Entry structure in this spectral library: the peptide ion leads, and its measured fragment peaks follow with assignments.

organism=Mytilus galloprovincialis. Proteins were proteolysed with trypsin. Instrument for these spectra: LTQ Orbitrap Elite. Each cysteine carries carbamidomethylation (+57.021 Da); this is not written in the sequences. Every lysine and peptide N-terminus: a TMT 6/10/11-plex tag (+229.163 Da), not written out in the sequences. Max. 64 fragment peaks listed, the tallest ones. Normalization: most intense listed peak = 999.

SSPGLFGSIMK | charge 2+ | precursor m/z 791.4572
110.07:184, 120.08:94 imm F, 136.08:53,
155.08:32, 175.12:46, 176.16:44,
188.16:66, 229.17:37, 230.17:686 whole tag,
248.18:139, 253.24:663, 255.25:36,
257.26:652, 259.26:59, 261.27:999,
268.17:41 int. PGL, 289.21:46 a1, 317.20:211 b1,
349.31:65, 351.82:29, 376.24:156 a2,
376.28:161 y1, 404.23:179 b2, 507.32:157 y2,
558.31:102 b4, 620.40:64 y3, 632.30:37,
643.40:161 a5, 671.39:196 b5, 707.43:74 y4,
710.45:32, 764.46:237 y5, 789.82:31,
818.46:85 b6, 875.48:67 b7, 911.52:200 y6,
919.43:39, 934.52:78 a8, 962.52:181 b8,
963.43:28, 1075.60:94 b9, 1079.62:31,
1081.44:33, 1081.63:65 y8, 1122.02:34,
1178.68:277 y9, 1228.78:33, 1256.92:47,
1265.71:79 y10, 1277.86:34, 1282.20:43,
1298.93:37, 1339.95:35, 1353.74:57,
1364.80:44, 1388.93:38, 1396.59:39,
1423.79:119, 1424.78:520, 1428.78:37,
1449.05:38, 1550.26:35, 1590.89:44,
1591.14:44
Confidence: almost certain